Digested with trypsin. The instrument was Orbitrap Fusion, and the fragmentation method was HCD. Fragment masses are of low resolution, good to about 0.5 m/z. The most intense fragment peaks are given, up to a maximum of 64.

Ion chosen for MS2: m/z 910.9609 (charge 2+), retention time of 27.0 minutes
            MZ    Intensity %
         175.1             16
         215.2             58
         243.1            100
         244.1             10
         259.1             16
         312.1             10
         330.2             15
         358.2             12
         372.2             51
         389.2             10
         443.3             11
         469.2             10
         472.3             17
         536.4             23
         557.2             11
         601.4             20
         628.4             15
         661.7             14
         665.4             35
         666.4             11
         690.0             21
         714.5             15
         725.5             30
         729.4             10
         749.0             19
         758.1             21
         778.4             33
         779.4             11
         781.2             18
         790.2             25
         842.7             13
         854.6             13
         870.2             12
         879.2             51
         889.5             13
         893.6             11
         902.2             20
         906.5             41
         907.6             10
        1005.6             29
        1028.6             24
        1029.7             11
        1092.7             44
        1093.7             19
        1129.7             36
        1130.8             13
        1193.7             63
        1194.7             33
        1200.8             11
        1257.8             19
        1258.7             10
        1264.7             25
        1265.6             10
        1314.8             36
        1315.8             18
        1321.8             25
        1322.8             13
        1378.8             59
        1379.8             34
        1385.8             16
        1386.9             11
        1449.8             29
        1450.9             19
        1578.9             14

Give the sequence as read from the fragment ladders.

The precursor ion (m/z 910.9609, charge 2+) has a neutral mass of 1819.907 Da.

For the y series, read from the C-terminus and start from water plus a proton (19.018):
y 389.2: +370.2 = a gap (residues unknown)
y 536.4: +147.2 = a mass that would fit F, or M(+15.99)
y 665.4: +129.0 = E
y 778.4: +113.0 = L/I
y 906.5: +128.1 = K/Q
y 1005.6: +99.1 = V
y 1092.7: +87.1 = S
y 1193.7: +101.0 = T
y 1264.7: +71.0 = A
y 1321.8: +57.1 = G
y 1378.8: +57.0 = G
y 1449.8: +71.0 = A
y 1578.9: +129.1 = E
MH+ exceeds the last y ion by 242.0, corresponding to possibly E + L/I, or K/Q + N

Take a proton (1.007) as the start and read the b series from the N-terminus:
b2 243.1: +242.1 = possibly E + L/I, or K/Q + N
b3 372.2: +129.1 = E
b4 443.3: +71.1 = A
b 557.2: +113.9 = a mass that would fit N, or G + G
b 628.4: +71.2 = A
b 729.4: +101.0 = T

Result: [242.1]EAGGATSV(K/Q)LE[147.2][370.2], incomplete where a mass is shown. Read L as L or I.

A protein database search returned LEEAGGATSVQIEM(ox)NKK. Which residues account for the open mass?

LE accounts for the 242.1 gap (calc. 242.127).
M(ox) accounts for the 147.2 gap (calc. 147.035).
NKK accounts for the 370.2 gap (calc. 370.233).
Whole peptide: calculated 1819.899 Da, measured 1819.907.

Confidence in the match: 0.99
Fragment matches:
243.1	b2
1193.7	y10
1378.8	y13
215.2	a2
372.2	b3
1092.7	y9
906.5	y7
665.4	y5
1379.8	y13 iso1
1194.7	y10 iso1
778.4	y6
725.5	y14++
1005.6	y8
1449.8	y14
1264.7	y11
1321.8	y12
790.2	y15++
536.4	y4
690.0	y13++
902.2	prec-H2O++
1450.9	y14 iso1
1093.7	y9 iso1
781.2	y15-H2O++
472.3	a5
628.4	b7
1578.9	y15
854.6	y16++
1322.8	y12 iso1
889.5	y7-NH3
779.4	y6 iso1
443.3	b4
557.2	b6
666.4	y5 iso1
729.4	b8
1265.6	y11 iso1
907.6	y7 iso1
389.2	y3